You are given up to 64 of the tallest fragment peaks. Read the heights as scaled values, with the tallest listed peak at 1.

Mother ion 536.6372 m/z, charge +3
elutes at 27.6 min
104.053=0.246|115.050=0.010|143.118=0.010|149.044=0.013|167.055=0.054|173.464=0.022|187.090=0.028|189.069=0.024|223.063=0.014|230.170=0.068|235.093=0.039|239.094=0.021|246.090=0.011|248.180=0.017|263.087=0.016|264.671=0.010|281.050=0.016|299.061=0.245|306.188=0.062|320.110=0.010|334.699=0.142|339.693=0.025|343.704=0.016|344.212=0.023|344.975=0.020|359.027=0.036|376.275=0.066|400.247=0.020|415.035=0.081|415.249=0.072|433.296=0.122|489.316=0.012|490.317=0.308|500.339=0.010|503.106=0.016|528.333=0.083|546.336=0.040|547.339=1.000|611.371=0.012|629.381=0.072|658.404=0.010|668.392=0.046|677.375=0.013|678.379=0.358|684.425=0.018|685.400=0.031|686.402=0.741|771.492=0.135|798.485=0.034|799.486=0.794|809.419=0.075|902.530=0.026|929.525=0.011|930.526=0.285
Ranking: {"(tmt)-NALTGLMMGGGK(tmt)": "firm, 99%"}
Formula: C63[13C]8H124N16[15N]2O19S2
Bond coverage: 11 of 11
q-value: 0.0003
Species: Chaetomium thermophilum
Residues the ladder does not order: none
Identified fragments: 104.053: immonium M, 115.050: int. GG, 189.069: int. MG, 230.170: whole tag, 235.093: int. MM-CO, 246.090: int. MGG, 263.087: int. MM, 320.110: int. MMG, 339.693: y5 2+, 344.212: b1, 376.275: y1, 415.249: b2, 433.296: y2, 490.317: y3, 500.339: a3, 528.333: b3, 547.339: y4, 611.371: b4-H2O, 629.381: b4, 658.404: a5, 668.392: b5-H2O, 678.379: y5, 686.402: b5, 771.492: a6, 799.486: b6, 809.419: y6, 902.530: a7, 930.526: b7

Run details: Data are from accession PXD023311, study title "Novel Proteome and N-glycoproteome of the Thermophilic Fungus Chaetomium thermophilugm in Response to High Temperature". Species of origin: Thermochaetoides thermophila. Sample details: strain: CGMCC 3.17990; material: mycelium; medium: CCM medium; time: 3 days growth; temperature: 30, 50 and 55 °C mixed in one TMT set; fraction: 13. Digested with trypsin. Instrument and fragmentation method: Q Exactive Plus, HCD.